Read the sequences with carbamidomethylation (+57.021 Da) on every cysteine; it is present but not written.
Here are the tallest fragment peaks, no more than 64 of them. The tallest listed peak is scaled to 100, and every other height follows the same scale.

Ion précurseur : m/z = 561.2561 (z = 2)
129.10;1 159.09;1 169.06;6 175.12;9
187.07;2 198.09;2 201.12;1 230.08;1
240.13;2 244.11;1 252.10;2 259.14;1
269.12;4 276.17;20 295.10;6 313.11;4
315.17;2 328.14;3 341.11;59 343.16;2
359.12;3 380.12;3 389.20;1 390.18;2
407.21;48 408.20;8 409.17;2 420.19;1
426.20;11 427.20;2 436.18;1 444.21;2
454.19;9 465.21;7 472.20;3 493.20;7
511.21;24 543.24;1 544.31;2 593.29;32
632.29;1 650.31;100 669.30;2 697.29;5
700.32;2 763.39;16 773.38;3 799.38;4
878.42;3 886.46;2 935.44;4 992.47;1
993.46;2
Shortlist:
- Q[Deamidated]GGDLGWMTR (prob. 0.99)
Modified residues: deamidation on Q1
Formula: C47H72N14O16S
Precursor mass error: +0.4 ppm
Intensity explained: 81%
Backbone bonds with an ion: 9 of 9
Residues the ladder does not order: none
Assignments:
129.10;1[unknown] 159.09;1[W immonium] 169.06;6[b2-H2O] 175.12;9[y1]
187.07;2[b2] 198.09;2[unknown] 201.12;1[unknown] 230.08;1[internal-GGD]
240.13;2[unknown] 244.11;1[internal-GW] 252.10;2[unknown] 259.14;1[y2-NH3]
269.12;4[unknown] 276.17;20[y2] 295.10;6[unknown] 313.11;4[unknown]
315.17;2[unknown] 328.14;3[unknown] 341.11;59[b4-H2O] 343.16;2[internal-GGDL]
359.12;3[b4] 380.12;3[unknown] 389.20;1[y3-H2O] 390.18;2[y3-NH3]
407.21;48[y3] 408.20;8[unknown] 409.17;2[unknown] 420.19;1[unknown]
426.20;11[unknown] 427.20;2[unknown] 436.18;1[unknown] 444.21;2[a5]
454.19;9[b5-H2O] 465.21;7[unknown] 472.20;3[b5] 493.20;7[unknown]
511.21;24[b6-H2O] 543.24;1[unknown] 544.31;2[unknown] 593.29;32[y4]
632.29;1[y5-H2O] 650.31;100[y5] 669.30;2[unknown] 697.29;5[b7-H2O]
700.32;2[unknown] 763.39;16[y6] 773.38;3[unknown] 799.38;4[unknown]
878.42;3[y7] 886.46;2[unknown] 935.44;4[y8] 992.47;1[y9]
993.46;2[unknown]

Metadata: Source species: Homo sapiens. Peptides were produced with trypsin as the protease. Method used for fragmentation: HCD.